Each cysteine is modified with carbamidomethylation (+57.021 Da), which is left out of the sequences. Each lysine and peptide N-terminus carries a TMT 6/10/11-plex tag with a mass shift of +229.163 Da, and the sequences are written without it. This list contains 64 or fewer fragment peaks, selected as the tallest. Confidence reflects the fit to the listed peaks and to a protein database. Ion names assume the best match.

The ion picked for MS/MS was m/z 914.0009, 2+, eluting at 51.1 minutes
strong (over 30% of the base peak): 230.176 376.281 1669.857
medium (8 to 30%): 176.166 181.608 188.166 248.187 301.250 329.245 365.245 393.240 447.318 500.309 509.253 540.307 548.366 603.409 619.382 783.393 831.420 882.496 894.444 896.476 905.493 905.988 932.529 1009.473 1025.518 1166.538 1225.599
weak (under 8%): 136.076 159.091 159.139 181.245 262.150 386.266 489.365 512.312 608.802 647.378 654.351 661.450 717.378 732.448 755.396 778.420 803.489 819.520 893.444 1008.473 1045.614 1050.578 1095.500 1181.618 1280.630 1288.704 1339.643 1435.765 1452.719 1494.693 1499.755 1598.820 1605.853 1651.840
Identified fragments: 376.281 = y1; 447.318 = y2; 548.366 = y3; 661.450 = y4; 819.520 = y6; 329.245 = b1; 386.266 = b2; 500.309 = b3; 647.378 = b4; 778.420 = b5; 893.444 = b6; 1008.473 = b7; 1095.500 = b8; 1166.538 = b9; 301.250 = a1; 619.382 = a4; 905.493 = parent-NH3++; 905.988 = parent-NH3++ M+1
First choice: VGNFMDDSAITAK 0.99
PTMs: only the fixed ones; Formula: C74[13C]8H133N17[15N]2O25S; Calculated mass: 1825.9650 Da; Error: +12.2 ppm; Matched intensity: 26%; Species: Escherichia coli; Residues whose order the peaks leave open: none
Likely co-fragmented peptide: YFNELEAENIK, 2+, precursor 914.51. Ions: 489.365 = y2; 540.307 = b2; 603.409 = y3; 654.351 = b3; 732.448 = y4; 783.393 = b4; 803.489 = y5; 896.476 = b5; 932.529 = y6; 1025.518 = b6; 1045.614 = y7; 1225.599 = b8; 1288.704 = y9; 1339.643 = b9

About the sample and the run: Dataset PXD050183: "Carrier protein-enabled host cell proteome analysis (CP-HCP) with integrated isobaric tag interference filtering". Organism(s): Escherichia coli. Sample conditions: strain: DH5-alpha; material: cell lysate digest; medium: LB broth. The protease used was trypsin. MS/MS on Orbitrap Fusion, fragmentation by HCD.